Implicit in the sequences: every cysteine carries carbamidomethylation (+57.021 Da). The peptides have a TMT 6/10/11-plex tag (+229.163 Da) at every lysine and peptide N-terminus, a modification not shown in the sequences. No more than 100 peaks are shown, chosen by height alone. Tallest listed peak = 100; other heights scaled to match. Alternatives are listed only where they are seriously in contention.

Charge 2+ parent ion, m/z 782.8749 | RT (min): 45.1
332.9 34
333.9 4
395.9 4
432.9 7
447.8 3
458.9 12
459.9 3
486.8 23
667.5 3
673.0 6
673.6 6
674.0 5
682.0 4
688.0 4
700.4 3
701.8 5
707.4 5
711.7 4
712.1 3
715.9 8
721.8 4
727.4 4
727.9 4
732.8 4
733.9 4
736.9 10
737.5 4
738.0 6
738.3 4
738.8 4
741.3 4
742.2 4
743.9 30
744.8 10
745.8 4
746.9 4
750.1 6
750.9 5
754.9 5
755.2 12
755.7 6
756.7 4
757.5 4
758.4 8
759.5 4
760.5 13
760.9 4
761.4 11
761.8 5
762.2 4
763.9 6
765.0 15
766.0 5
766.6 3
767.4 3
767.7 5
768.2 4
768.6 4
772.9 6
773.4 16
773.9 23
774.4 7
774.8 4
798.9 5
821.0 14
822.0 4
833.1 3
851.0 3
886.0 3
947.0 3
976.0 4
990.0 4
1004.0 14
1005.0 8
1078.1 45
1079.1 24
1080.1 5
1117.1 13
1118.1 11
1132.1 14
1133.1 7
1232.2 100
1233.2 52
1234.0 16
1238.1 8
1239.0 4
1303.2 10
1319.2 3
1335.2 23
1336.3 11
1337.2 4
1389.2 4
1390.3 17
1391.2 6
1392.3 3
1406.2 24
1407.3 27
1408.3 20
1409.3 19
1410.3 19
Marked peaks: 1232.2 b8, 1233.2 b8 M+1, 1078.1 y9, 332.9 y3, 743.9 b4, 1079.1 y9 M+1, 486.8 b2, 1390.3 b10, 773.4 precursor-H2O(2+), 1004.0 b6, 821.0 y7, 1117.1 b7, 458.9 a2, 1303.2 b9, 744.8 b4 M+1, 1005.0 b6 M+1, 715.9 a4, 1238.1 y10, 1391.2 b10 M+1, 1239.0 y10 M+1, 822.0 y7 M+1, 447.8 y4
First choice: PCPCPYIDASR (95%)
Elemental formula: C64[13C]4H106N17[15N]O20S2; Monoisotopic mass: 1563.7377 Da; Mass error: -1.6 ppm; Matched intensity: 46%; Cleavages seen: 8 of 10; Species: Homo sapiens

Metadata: Source organism: Homo sapiens. Sample conditions: material: lens capsule; fraction: 21% acetonitrile elution step. Peptides were produced with trypsin as the protease. These are CID spectra acquired on Orbitrap Fusion. MS2 resolution: low (0.5 m/z tolerance).